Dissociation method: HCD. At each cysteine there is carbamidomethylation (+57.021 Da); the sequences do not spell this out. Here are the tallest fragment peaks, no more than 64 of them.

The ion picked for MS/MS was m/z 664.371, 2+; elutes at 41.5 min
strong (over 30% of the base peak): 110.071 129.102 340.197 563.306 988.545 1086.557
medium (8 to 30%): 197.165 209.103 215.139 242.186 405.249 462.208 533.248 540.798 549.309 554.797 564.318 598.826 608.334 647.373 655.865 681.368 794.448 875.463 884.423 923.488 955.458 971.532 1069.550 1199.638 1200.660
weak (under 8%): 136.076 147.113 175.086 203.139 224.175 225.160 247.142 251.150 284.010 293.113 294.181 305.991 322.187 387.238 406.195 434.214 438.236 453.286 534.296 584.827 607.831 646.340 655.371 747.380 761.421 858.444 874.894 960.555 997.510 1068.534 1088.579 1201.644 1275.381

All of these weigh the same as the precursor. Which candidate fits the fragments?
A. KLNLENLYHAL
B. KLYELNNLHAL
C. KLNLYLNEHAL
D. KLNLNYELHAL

B fits best. Matches (b and y ions) = 8 for A, 18 for B, 8 for C and 11 for D.

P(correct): 99%
Fragment matches: imm(H) (110.071), y(9) (1086.557), b(8) (988.545), b(9)^2 (563.306), y(3) (340.197), b(10)^2 (598.826), y(10) (1199.638), y(8) (923.488), b(7) (875.463), y(7) (794.448), internal HA (209.103), b(2) (242.186), y(6) (681.368), precursor-NH3^2 (655.865), b(8)-NH3 (971.532), b(9)-NH3^2 (554.797), b(5) (647.373), b(3) (405.249), imm(Y) (136.076), b(4) (534.296), b(2)-NH3 (225.160), a(8) (960.555), precursor-H2O^2 (655.371), y(9)-H2O (1068.534), b(2)-H2O (224.175), b(7)^2 (438.236), b(3)-H2O (387.238), b(7)-NH3 (858.444), y(2) (203.139), internal YE (293.113), internal LYE (406.195), b(6) (761.421), y(3)-H2O (322.187), internal LH (251.150), y(4) (453.286)